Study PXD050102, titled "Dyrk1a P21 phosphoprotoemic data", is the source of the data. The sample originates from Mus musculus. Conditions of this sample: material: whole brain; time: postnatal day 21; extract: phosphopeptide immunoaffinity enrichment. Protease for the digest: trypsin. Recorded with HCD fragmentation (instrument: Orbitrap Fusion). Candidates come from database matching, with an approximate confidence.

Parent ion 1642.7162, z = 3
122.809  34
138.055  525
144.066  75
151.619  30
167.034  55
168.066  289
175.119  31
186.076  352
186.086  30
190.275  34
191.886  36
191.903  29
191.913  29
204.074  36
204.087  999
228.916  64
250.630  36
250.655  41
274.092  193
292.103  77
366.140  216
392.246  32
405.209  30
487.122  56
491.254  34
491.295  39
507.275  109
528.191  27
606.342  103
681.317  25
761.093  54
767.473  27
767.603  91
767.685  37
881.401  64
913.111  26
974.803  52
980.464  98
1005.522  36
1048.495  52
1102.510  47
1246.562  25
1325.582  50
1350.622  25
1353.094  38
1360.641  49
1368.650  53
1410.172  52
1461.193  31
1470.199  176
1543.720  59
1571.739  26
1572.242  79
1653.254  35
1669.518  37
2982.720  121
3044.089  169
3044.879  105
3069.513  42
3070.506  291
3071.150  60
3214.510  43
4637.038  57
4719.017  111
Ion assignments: 175.119 y1, 405.209 y3, 681.317 y5, 881.401 y7, 980.464 y8, 392.246 b1, 507.275 b2, 606.342 b3, 1005.522 b7, 138.055 HexNAc fragment oxonium, 144.066 HexNAc fragment oxonium, 168.066 HexNAc-2H2O oxonium, 186.076 HexNAc-H2O oxonium, 204.087 HexNAc oxonium, 274.092 NeuAc-H2O oxonium, 292.103 NeuAc oxonium, 366.140 HexHexNAc oxonium, 528.191 Hex2HexNAc oxonium, 1368.650 Y0++, 1470.199 Y1++, 1571.739 Y2++, 1572.242 Y2++ iso1
Best candidate: (+304.21)-SDVPNTSPNSTSQHVAEFETER with an N-glycan of about 2190 Da, composition not settled
How sure: high
Measured neutral mass: 4925.127 Da